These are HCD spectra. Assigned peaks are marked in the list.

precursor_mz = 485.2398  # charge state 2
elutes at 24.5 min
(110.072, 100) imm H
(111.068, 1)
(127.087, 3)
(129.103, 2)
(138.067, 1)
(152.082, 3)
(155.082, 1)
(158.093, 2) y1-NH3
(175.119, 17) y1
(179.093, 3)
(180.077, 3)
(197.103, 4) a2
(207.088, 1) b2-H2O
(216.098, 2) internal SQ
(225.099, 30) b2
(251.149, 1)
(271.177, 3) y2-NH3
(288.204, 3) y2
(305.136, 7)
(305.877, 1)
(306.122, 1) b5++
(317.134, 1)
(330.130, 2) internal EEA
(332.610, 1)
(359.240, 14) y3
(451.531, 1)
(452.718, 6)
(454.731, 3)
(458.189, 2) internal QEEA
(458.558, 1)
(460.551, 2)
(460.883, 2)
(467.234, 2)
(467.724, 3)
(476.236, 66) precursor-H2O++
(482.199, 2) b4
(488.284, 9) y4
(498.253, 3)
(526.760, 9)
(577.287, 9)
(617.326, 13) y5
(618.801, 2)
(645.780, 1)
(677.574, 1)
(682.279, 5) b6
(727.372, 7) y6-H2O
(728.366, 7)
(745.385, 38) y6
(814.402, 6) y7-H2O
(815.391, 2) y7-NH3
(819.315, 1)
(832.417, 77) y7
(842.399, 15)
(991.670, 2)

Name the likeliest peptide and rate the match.
#1 HSQEEALR, high